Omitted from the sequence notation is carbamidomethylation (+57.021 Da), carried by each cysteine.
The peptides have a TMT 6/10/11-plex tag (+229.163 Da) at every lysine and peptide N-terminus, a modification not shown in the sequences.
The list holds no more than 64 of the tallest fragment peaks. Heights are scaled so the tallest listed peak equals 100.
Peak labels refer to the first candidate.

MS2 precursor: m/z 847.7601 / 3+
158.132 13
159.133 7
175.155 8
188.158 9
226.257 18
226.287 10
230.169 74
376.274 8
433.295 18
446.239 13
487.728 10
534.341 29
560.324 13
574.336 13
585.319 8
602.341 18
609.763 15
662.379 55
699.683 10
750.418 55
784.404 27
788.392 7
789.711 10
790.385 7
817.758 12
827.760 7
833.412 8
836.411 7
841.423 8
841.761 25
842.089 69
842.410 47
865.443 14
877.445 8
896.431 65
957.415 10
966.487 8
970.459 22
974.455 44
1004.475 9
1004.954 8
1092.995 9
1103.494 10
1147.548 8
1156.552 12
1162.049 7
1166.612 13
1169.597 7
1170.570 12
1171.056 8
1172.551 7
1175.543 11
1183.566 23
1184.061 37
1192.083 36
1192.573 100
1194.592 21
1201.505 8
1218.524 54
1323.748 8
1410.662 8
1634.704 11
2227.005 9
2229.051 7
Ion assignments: 230.169 = cleaved tag, 376.274 = y1, 433.295 = y2, 446.239 = b2, 487.728 = b6²⁺, 534.341 = y3, 574.336 = int DKT, 585.319 = b3-NH3, 602.341 = b3, 609.763 = b8²⁺, 662.379 = y8²⁺, 750.418 = y5, 784.404 = y10²⁺, 788.392 = b9²⁺, 833.412 = y11-NH3²⁺, 841.423 = b5-H2O, 841.761 = parent-H2O³⁺, 842.089 = parent-NH3³⁺, 842.410 = b5-NH3, 865.443 = y6, 896.431 = b11²⁺, 957.415 = b6-NH3, 966.487 = y7, 970.459 = y13²⁺, 974.455 = b6, 1004.475 = b13²⁺, 1103.494 = b7, 1201.505 = b8-NH3, 1218.524 = b8, 1323.748 = y8
Candidates: {"SERPCDEDKTDSETGK": 0.99}
Mods: only the fixed ones; Error: -1.9 ppm; From protein: Zinc finger protein 280C (ZNF280C, Q8ND82); Neutral mass: 2540.258 Da; Residues the ladder does not order: S1-E2, P4-D6, S12-E13

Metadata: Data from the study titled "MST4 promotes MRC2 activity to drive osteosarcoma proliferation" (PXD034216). The specimen is from Homo sapiens. The sample: strain: SaOS-2; material: osteosarcoma cells; tmt mix: MST4 overexpression and empty vector control, three replicates each. Protease: trypsin. Note that the data were acquired on Orbitrap Fusion with HCD fragmentation.